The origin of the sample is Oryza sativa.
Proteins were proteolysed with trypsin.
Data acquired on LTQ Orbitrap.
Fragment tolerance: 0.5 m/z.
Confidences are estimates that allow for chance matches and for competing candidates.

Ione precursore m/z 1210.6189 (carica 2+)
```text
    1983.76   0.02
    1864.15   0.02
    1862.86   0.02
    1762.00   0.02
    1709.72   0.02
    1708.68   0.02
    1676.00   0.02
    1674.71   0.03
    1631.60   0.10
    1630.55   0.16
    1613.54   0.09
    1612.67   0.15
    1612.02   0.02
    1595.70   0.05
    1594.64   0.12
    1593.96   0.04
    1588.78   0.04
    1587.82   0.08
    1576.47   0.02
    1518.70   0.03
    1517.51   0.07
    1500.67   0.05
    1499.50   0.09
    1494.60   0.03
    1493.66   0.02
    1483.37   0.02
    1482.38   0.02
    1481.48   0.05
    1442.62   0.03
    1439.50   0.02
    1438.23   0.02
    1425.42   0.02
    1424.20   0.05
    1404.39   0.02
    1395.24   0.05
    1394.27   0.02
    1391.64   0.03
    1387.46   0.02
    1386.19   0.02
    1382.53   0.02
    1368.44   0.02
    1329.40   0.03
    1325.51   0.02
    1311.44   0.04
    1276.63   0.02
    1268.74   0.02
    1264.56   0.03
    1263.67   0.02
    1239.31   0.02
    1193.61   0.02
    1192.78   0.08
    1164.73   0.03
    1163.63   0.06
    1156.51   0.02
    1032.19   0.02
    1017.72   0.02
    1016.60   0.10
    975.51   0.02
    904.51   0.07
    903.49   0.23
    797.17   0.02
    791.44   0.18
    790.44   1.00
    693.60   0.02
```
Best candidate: EEVLSTSSPVDLFLLPGQAFDR
Confidence in the match: 99%
Elemental formula: C109H170N26O36
Precursor mass error: -1.6 ppm
Explained intensity: 67%
Bond coverage: 9 of 21
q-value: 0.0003
Identified fragments: 790.44: y7, 791.44: y7 iso1, 903.49: y8, 904.51: y8 iso1, 1016.60: y9, 1017.72: y9 iso1, 1163.63: y10, 1164.73: y10 iso1, 1276.63: y11, 1391.64: y12, 1499.50: b14-H2O, 1500.67: b14-H2O iso1, 1587.82: y14, 1588.78: y14 iso1, 1612.67: b15-H2O, 1613.54: b15-H2O iso1, 1630.55: b15, 1631.60: b15 iso1, 1674.71: y15, 1762.00: y16